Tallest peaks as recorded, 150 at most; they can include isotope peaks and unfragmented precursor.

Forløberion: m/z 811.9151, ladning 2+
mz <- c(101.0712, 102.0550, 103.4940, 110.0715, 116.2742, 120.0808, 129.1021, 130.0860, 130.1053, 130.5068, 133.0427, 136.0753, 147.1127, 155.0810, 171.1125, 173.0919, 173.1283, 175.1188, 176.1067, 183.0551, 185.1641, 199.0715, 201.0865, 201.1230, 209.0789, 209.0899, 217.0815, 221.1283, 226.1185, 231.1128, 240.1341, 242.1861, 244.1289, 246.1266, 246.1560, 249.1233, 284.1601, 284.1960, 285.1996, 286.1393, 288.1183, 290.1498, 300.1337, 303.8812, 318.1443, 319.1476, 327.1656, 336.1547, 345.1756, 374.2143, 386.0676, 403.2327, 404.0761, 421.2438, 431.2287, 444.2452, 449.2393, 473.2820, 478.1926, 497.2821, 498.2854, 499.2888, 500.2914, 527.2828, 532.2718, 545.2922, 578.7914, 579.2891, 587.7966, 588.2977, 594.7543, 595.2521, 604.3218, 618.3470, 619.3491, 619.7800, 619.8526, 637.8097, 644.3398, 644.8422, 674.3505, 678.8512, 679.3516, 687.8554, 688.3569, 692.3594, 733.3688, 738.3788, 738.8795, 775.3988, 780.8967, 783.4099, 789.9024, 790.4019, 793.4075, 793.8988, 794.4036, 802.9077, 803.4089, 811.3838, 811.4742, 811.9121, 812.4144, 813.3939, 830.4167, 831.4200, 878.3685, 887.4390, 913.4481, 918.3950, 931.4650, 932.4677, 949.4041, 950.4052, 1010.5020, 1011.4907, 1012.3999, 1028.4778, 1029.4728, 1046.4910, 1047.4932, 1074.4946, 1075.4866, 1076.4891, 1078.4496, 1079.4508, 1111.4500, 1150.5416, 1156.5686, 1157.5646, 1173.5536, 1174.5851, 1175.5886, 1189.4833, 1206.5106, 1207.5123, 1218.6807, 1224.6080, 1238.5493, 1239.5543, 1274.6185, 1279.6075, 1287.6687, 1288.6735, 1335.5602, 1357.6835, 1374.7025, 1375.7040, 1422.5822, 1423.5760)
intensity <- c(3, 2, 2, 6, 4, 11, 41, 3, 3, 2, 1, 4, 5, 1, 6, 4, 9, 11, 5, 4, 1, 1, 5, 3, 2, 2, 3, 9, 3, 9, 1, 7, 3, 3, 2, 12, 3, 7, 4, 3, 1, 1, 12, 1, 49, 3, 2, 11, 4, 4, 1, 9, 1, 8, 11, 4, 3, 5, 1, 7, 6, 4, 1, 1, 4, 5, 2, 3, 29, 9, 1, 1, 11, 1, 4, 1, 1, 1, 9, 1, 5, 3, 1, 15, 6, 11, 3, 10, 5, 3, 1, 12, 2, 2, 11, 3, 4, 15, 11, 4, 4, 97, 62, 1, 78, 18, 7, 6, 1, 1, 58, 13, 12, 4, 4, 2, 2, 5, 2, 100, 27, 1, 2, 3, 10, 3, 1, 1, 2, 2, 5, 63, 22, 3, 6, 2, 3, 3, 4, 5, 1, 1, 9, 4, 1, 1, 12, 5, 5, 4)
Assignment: FTSIKDTPEMVQAR
Probability correct: 99%
PTMs: none; Chemical formula: C70H115N19O23S; Monoisotopic mass: 1621.8134 Da; Precursor error: +1.4 ppm; Matched intensity: 74%; Source protein: Nebulin-related-anchoring protein (NRAP, Q86VF7); Position in protein: 970-983; Species: Homo sapiens; Residues the ladder does not order: none
Peak assignments:
101.07	Q immonium
102.06	E immonium
120.08	F immonium
173.13	internal-SI-CO
175.12	y1
199.07	internal-DT-H2O
201.12	internal-SI
217.08	internal-DT
221.13	a2
231.11	b2-H2O
242.19	internal-IK
244.13	internal-KD
246.16	y2
249.12	b2
318.14	b3-H2O
319.15	b3-H2O M+1
327.17	internal-KDT-H2O
336.15	b3
345.18	internal-KDT
374.21	y3
421.24	a4
431.23	b4-H2O
444.25	internal-SIKD
449.24	b4
473.28	y4
578.79	y10-H2O^2
579.29	y10-NH3^2
587.80	y10^2
588.30	y10^2 M+1
604.32	y5
644.34	y11^2
644.84	y11^2 M+1
674.35	b6-H2O
678.85	y12-H2O^2
679.35	y12-H2O^2 M+1
687.86	y12^2
688.36	y12^2 M+1
692.36	b6
733.37	y6
738.38	y13^2
738.88	y13^2 M+1
775.40	b7-H2O
793.41	b7
794.40	b7 M+1
802.91	precursor-H2O^2
803.41	precursor-H2O^2 M+1
811.91	precursor^2
812.41	precursor^2 M+1
830.42	y7
831.42	y7 M+1
913.45	y8-H2O
931.47	y8
932.47	y8 M+1
1028.48	y9-H2O
1029.47	y9-H2O M+1
1046.49	y9
1047.49	y9 M+1
1150.54	b10
1156.57	y10-H2O
1157.56	y10-H2O M+1
1174.59	y10
1175.59	y10 M+1
1287.67	y11
1288.67	y11 M+1
1357.68	y12-NH3
1374.70	y12
1375.70	y12 M+1

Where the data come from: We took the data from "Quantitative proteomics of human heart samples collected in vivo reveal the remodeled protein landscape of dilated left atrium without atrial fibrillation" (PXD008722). organism=Homo sapiens. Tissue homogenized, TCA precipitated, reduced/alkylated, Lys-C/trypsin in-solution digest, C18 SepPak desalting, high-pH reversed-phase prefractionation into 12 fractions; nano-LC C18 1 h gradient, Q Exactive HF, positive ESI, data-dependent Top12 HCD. Sample details: material: right atrium biopsy; clinical group: mitral valve regurgitation; fraction: 2. Digestion of the proteins employed trypsin. Fragmentation by HCD.